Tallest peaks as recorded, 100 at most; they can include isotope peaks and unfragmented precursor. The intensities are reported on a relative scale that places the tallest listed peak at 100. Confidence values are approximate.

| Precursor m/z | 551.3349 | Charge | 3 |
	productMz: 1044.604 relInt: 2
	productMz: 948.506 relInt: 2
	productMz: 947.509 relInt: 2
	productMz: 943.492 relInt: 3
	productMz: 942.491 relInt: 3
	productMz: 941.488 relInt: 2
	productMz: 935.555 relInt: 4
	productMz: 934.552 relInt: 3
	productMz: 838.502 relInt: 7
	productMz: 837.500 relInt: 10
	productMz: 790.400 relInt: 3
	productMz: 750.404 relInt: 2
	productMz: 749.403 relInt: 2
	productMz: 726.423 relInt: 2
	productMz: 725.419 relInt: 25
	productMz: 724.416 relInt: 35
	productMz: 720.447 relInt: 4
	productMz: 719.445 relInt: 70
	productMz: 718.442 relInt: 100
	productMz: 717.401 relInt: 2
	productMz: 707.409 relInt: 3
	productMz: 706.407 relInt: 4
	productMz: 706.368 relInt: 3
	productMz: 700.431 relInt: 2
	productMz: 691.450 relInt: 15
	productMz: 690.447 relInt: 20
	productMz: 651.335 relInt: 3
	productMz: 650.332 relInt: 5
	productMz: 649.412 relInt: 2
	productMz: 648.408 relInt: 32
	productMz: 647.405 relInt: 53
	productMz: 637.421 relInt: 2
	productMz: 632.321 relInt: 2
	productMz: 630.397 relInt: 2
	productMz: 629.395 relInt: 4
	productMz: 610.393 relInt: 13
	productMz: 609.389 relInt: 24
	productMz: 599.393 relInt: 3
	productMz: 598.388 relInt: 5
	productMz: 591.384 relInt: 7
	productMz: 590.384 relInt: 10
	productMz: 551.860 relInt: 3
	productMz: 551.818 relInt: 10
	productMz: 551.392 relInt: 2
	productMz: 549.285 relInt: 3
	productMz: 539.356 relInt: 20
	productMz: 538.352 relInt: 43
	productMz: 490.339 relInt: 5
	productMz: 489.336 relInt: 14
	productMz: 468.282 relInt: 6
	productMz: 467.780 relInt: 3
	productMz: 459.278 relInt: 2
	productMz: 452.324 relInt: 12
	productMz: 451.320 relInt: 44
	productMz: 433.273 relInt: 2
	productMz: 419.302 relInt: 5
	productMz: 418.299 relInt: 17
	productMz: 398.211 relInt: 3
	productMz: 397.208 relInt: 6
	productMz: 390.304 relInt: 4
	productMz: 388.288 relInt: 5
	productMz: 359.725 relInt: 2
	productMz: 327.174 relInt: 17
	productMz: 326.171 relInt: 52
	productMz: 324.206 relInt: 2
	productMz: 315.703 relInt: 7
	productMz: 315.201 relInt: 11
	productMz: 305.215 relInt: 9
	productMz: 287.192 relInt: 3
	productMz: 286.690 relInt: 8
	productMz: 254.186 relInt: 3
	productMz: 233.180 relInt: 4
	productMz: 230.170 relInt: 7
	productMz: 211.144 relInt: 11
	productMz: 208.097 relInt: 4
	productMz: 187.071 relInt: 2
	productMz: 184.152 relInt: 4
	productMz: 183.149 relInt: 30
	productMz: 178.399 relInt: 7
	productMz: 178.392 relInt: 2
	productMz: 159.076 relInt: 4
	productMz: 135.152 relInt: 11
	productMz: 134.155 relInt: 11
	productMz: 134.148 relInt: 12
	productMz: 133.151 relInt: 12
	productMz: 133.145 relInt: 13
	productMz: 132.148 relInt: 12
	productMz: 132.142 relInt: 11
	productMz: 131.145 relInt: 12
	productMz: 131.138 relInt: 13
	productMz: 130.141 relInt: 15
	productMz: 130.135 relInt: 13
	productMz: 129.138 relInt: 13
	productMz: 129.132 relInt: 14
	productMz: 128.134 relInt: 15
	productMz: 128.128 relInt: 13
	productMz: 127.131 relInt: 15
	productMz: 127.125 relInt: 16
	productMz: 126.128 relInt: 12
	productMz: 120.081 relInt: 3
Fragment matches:
126.128,reporter ion
127.125,reporter ion
127.131,reporter ion
128.128,reporter ion
128.134,reporter ion
129.132,reporter ion
129.138,reporter ion
130.135,reporter ion
130.141,reporter ion
131.138,reporter ion
131.145,reporter ion
132.142,reporter ion
132.148,reporter ion
133.145,reporter ion
133.151,reporter ion
134.148,reporter ion
134.155,reporter ion
135.152,reporter ion
159.076,int. TG
183.149,int. PL-CO
184.152,int. PL-CO iso1
187.071,int. DA
211.144,int. PL
305.215,intact tag
326.171,int. PLD
327.174,int. PLD iso1
390.304,a1
397.208,int. APLD
398.211,int. APLD iso1
418.299,b1
419.302,b1 iso1
451.320,y1
452.324,y1 iso1
467.780,y6++
489.336,b2
490.339,b2 iso1
538.352,y2
539.356,y2 iso1
590.384,b3
591.384,b3 iso1
609.389,y3
610.393,y3 iso1
629.395,b4-H2O
630.397,b4-H2O iso1
647.405,b4
648.408,b4 iso1
649.412,b4 iso2
690.447,a5
691.450,a5 iso1
700.431,b5-H2O
706.407,y4-H2O
707.409,y4-H2O iso1
718.442,b5
719.445,b5 iso1
720.447,b5 iso2
724.416,y4
725.419,y4 iso1
726.423,y4 iso2
837.500,y5
838.502,y5 iso1
934.552,y6
1044.604,y8-H2O
Sequence: [+304.2071]-LATGAPLDASK[+304.2071] 99%
Modified residues: a TMTpro tag on the N-terminus and a TMTpro tag on K11
Monoisotopic mass: 1650.9802 Da
Matched intensity: 87%
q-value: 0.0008
Specificity: one end was not made by the enzyme
Stretches of unproven order: none

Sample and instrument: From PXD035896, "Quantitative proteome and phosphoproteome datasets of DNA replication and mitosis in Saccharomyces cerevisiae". Material from Saccharomyces cerevisiae was analysed. Proteolytic enzyme: trypsin. Fragmentation = HCD.